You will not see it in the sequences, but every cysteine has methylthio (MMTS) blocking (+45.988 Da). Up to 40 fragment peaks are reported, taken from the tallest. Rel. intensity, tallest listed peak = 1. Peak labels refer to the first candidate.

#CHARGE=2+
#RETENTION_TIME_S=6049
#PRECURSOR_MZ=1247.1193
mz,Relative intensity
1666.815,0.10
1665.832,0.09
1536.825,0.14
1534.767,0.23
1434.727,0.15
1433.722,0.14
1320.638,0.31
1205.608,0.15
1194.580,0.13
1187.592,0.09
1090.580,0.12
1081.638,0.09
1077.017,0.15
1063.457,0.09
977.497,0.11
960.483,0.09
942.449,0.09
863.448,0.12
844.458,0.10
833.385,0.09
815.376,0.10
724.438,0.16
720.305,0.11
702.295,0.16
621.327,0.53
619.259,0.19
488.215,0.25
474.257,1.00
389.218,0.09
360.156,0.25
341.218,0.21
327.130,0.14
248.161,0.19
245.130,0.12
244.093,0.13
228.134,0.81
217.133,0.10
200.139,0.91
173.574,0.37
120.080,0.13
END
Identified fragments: y2 +TK at 248.161; y4 +PE at 474.257; y5 +F at 621.327; y7 +EI at 863.448; y8 +N at 977.497; y9 +L at 1090.580; y10 +D at 1205.608; y11 +D at 1320.638; y12 +I at 1433.722; y13 +T at 1534.767; y18 2+ at 1077.017; b2 +NI at 228.134; b3 +I at 341.218; y10-H2O at 1187.592; b8-NH3 at 942.449; a2 at 200.139; PF-CO internal at 217.133; DQ internal at 244.093; PF internal at 245.130; PFD internal at 360.156; PFDQ internal at 488.215; PFDQM internal at 619.259; PFDQMT internal at 720.305; immonium F at 120.080; y12 M+1 at 1434.727
Call: NIIPFDQMTIDDLNEIFPETK
Confidence: high, 99%
Mods: none; Chemical formula: C112H173N25O37S; Monoisotopic mass: 2492.2145 Da; Precursor mass error: +3.8 ppm; Intensity explained: 77%; Cleavages seen: 12 of 20; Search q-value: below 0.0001; Precursor neutral mass: 2492.224 Da; Order taken from the database: N1-I2, P4-M8, E15-I16, P18-E19, T20-K21

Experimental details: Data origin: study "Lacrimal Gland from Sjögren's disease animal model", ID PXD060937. Sample species: Mus musculus. Sample details: material: lacrimal gland; strain: NOR/LtJ (NOD-derived); health: Sjögren's disease model (dry eye); time: 38 weeks of age; extract: urea lysate, S-Trap tryptic digest. Digest: trypsin. The peptide ions were fragmented by HCD; the mass spectrometer was Orbitrap Fusion ETD.